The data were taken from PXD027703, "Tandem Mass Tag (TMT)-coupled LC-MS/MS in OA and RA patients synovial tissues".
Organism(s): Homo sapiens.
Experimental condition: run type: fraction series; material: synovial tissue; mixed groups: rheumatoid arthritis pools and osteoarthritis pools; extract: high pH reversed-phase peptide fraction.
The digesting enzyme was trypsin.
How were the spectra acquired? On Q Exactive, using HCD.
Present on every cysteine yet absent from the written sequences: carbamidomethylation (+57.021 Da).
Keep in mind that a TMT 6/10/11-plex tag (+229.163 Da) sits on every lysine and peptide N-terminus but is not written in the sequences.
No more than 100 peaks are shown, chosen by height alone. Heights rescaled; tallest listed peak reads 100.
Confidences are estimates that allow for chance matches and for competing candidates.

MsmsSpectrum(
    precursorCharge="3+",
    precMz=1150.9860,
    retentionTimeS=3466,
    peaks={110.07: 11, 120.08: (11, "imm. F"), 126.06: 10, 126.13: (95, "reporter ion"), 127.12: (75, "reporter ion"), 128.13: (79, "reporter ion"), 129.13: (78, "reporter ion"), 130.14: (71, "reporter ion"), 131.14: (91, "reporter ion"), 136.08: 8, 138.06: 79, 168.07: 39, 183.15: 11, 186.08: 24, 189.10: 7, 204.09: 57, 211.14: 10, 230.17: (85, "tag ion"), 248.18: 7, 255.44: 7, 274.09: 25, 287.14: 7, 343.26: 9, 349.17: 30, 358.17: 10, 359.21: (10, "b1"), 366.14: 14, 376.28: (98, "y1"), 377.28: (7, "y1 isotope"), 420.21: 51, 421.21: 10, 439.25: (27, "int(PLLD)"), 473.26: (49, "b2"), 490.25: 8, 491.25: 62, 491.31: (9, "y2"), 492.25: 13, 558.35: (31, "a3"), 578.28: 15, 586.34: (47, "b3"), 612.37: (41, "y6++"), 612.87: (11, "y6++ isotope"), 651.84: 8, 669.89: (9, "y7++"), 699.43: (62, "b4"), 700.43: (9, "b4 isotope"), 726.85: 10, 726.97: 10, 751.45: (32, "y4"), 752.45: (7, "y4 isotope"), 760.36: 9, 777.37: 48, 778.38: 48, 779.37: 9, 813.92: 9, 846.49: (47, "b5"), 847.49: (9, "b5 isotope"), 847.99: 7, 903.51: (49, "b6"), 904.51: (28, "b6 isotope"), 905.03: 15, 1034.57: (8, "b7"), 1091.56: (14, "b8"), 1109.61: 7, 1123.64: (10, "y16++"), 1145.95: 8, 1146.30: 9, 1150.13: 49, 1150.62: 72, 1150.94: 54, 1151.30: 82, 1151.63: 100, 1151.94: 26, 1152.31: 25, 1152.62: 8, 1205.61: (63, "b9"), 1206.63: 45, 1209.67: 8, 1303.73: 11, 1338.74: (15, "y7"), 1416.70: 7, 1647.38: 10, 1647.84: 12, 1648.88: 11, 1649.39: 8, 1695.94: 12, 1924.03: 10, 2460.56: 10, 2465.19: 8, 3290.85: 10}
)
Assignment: ENILFGMGNPLLDISAVVDKDFLDK (good)
Formula: C149[13C]12H259N32[15N]3O45S
Monoisotopic mass: 3449.9089 Da
Error: +7.9 ppm
Share of listed intensity explained: 50%
Backbone bonds with an ion: 14 of 24
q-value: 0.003
Protein: Adenosine kinase (ADK, P55263)
Protein's organism: Homo sapiens
Residues the ladder does not order: P10-V18, K20-D21, F22-L23